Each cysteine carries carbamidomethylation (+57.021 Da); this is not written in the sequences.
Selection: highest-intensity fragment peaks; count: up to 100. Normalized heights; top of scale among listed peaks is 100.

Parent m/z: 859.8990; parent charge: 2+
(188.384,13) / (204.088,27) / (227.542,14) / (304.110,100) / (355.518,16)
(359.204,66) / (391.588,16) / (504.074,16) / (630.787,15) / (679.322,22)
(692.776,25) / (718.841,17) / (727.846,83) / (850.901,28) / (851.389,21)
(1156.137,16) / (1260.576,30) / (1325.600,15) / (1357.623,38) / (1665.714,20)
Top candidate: YTPPPHHSGQEEPRS
Confidence: high, 90%
PTMs: none
Elemental formula: C74H107N23O25
Calculated mass: 1717.7808 Da
Share of listed intensity explained: 54%
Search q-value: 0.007
From protein: NADH dehydrogenase [ubiquinone] iron-sulfur protein 5 (NDUFS5, Q02379)
Residues: 92-106
Order not fixed by the main ion series: Y1-T2, P5-E12, P13-S15
Fragment matches:
  359.204 y3
  630.787 y11++
  679.322 y12++
  718.841 y13-H2O++
  727.846 y13++
  850.901 prec-H2O++
  851.389 prec-NH3++
  1260.576 y11
  1357.623 y12

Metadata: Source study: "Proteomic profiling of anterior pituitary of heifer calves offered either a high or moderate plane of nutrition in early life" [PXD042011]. The sample originates from Bos taurus. Experimental condition: material: anterior pituitary; treatment: high plane of nutrition; time: 21 weeks of age. Digestion of the proteins employed trypsin. For these measurements the instrument was Q Exactive HF and fragmentation was done by HCD.